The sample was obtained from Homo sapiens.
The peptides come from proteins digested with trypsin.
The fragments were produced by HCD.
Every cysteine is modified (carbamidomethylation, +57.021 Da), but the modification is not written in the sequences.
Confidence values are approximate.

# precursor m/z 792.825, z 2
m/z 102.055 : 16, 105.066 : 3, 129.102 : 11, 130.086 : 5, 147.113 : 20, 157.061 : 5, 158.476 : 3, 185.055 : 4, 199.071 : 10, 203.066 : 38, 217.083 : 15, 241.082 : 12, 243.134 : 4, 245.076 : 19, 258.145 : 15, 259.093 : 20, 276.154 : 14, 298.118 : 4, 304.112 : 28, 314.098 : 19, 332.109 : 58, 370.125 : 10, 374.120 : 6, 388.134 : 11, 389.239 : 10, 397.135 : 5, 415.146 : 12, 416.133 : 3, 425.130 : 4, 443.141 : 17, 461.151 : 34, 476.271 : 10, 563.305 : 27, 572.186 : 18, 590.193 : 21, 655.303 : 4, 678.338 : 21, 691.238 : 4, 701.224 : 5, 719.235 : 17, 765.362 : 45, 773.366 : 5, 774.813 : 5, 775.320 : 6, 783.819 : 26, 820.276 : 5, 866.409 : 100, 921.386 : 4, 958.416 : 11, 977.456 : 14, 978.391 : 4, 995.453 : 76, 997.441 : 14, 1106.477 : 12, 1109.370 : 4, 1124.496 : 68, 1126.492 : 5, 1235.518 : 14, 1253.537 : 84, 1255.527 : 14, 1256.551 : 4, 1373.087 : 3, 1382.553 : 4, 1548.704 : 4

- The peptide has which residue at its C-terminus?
  Lysine (K).

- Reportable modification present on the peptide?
  Yes, it carries deamidation on N2.

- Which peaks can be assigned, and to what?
  147.113 -> y1 +K, 276.154 -> y2 +E, 389.239 -> y3 +L, 476.271 -> y4 +S, 563.305 -> y5 +S, 765.362 -> y7 +SD, 866.409 -> y8 +T, 995.453 -> y9 +E, 1124.496 -> y10 +E, 1253.537 -> y11 +E, 203.066 -> b2 +SN[Deamidated], 332.109 -> b3 +E, 461.151 -> b4 +E, 590.193 -> b5 +E, 719.235 -> b6 +E, 820.276 -> b7 +T, 1109.370 -> b10 +SDS, 129.102 -> y1-H2O, 130.086 -> y1-NH3, 258.145 -> y2-H2O, 1106.477 -> y10-H2O, 1235.518 -> y11-H2O, 185.055 -> b2-H2O, 314.098 -> b3-H2O, 443.141 -> b4-H2O, 572.186 -> b5-H2O, 701.224 -> b6-H2O, 304.112 -> a3, 691.238 -> a6, 783.819 -> precursor-H2O^2, 217.083 -> int N[Deamidated]E-CO, 241.082 -> int EE-H2O, 243.134 -> int LE, 245.076 -> int N[Deamidated]E, 259.093 -> int EE, 370.125 -> int EEE-H2O, 374.120 -> int N[Deamidated]EE, 388.134 -> int EEE, 102.055 -> immonium E

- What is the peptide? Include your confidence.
  SN[Deamidated]EEEETSDSSLEK [very strong]

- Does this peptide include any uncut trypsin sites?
  None.

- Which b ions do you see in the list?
  b2, b3, b4, b5, b6, b7 and b10.

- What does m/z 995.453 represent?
  The peak at m/z 995.453 comes from y9, that is, the last 9 residues (ETSDSSLEK), charge 1+.